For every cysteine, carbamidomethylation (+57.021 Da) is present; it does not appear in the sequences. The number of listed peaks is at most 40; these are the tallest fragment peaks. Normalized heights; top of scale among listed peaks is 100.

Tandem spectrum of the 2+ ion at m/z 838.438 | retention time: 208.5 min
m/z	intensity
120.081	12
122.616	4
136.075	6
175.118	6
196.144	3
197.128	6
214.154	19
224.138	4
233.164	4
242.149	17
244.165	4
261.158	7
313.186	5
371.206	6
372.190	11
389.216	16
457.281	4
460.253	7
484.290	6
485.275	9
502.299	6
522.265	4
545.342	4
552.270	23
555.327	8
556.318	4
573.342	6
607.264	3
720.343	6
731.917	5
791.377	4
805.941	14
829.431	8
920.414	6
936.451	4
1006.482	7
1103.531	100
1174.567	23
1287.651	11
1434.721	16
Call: QIFLAPPSFEELER
Confidence in the match: 90%
Mods: none | Share of listed intensity explained: 78% | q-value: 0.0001 | Observed mass: 1674.861 Da | Order not fixed by the main ion series: Q1-I2, P7-E13
Fragment matches:
mz,ion
120.08,imm F
175.12,y1
214.15,a2
224.14,b2-H2O
233.16,int. IF-CO
242.15,b2
261.16,int. IF
371.21,b3-H2O
372.19,b3-NH3
389.22,b3
484.29,b4-H2O
485.28,b4-NH3
502.30,b4
545.34,a5
552.27,y9++
555.33,b5-H2O
573.34,b5
829.43,prec-H2O++
1006.48,y8
1103.53,y9
1174.57,y10
1287.65,y11
1434.72,y12

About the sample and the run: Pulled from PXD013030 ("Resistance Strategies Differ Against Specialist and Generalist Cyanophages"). Experimental condition: organism: Synechococcus; treatment: cyanophage infection. The proteins had been digested by trypsin. Instrument = Q Exactive; fragmentation = HCD.